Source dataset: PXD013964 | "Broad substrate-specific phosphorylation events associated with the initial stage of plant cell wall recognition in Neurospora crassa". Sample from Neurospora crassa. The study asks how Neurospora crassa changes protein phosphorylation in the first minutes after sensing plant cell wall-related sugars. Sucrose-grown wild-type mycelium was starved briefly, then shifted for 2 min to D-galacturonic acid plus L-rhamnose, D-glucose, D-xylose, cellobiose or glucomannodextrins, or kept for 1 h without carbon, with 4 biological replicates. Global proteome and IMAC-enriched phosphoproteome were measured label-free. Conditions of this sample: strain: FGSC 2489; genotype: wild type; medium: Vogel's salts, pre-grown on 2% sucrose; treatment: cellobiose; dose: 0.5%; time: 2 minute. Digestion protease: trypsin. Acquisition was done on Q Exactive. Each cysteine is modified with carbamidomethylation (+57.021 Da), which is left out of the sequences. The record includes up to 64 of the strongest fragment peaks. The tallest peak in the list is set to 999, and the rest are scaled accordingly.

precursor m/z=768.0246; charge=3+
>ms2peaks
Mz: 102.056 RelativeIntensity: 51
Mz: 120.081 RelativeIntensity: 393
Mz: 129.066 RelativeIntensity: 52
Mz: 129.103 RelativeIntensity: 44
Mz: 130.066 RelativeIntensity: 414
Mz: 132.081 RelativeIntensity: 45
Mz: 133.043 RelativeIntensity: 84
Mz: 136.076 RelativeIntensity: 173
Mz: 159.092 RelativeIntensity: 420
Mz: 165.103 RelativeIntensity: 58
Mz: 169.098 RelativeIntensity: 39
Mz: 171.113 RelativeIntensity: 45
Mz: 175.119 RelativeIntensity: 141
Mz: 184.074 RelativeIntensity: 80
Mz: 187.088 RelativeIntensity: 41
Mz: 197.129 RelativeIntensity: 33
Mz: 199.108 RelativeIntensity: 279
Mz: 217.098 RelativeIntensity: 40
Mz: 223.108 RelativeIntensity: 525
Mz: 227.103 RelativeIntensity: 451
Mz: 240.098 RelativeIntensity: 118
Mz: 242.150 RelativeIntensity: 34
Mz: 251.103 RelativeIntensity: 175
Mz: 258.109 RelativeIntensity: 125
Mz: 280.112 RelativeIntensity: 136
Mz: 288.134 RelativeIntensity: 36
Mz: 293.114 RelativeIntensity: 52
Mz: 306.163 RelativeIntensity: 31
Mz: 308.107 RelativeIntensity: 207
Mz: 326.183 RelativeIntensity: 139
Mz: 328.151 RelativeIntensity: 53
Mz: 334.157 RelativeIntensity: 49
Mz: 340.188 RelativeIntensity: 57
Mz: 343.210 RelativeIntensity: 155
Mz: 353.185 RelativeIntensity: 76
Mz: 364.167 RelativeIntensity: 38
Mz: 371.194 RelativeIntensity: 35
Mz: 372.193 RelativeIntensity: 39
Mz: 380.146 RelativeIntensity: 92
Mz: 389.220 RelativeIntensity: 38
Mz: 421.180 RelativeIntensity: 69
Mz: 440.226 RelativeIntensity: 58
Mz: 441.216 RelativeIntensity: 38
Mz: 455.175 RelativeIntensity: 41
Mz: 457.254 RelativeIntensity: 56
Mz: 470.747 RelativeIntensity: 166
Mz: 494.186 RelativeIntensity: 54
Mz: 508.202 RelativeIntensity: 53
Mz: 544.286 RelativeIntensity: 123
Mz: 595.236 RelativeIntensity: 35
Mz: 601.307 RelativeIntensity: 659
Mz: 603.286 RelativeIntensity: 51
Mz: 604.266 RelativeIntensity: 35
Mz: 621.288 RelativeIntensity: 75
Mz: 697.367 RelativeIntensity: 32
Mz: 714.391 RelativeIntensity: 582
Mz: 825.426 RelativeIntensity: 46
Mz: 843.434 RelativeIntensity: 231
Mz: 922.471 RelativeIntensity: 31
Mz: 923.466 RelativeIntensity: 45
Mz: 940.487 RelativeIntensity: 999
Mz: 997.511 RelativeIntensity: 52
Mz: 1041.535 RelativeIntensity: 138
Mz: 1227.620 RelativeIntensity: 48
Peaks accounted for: 175.119: y1 +R, 343.210: y3 +PA, 457.254: y4 +N, 544.286: y5 +S, 601.307: y6 +G, 714.391: y7 +I, 843.434: y8 +E, 940.487: y9 +P, 470.747: y9++, 1041.535: y10 +T, 1227.620: y11 +W, 251.103: b2 +SY, 380.146: b3 +E, 508.202: b4 +Q, 621.288: b5 +L, 326.183: y3-NH3, 440.226: y4-NH3, 697.367: y7-NH3, 825.426: y8-H2O, 922.471: y9-H2O, 923.466: y9-NH3, 604.266: b5-NH3, 223.108: a2, 169.098: PA internal, 171.113: IG internal, 199.108: TP internal, 227.103: PE internal, 240.098: EQ-H2O internal, 242.150: QL internal, 258.109: EQ internal, 280.112: FC-CO internal, 288.134: WT internal, 293.114: YE internal, 306.163: FW-CO internal, 308.107: FC internal, 328.151: TPE internal, 334.157: FW internal, 340.188: PEI internal, 353.185: EQL-H2O internal, 371.194: EQL internal, 389.220: QLF internal, 455.175: FCF internal, 494.186: CFW internal, 595.236: CFWT internal, 102.056: Imm-E, 120.081: Imm-F, 133.043: Imm-C(cam), 136.076: Imm-Y, 159.092: Imm-W
Best hit: SYEQLFCFWTPEIGSNPAR (firm)
Modified residues: only the fixed ones
Theoretical neutral mass: 2301.0525 Da
Error: -0.2 ppm
Share of listed intensity explained: 88%
Source protein: Eukaryotic translation initiation factor 3 subunit B (prt-1, Q7S464)
Protein positions: 374-392
Organism: Neurospora crassa
Observed mass: 2301.052 Da
Order not shown by the fragments: S1-Y2, F6-F8, P17-A18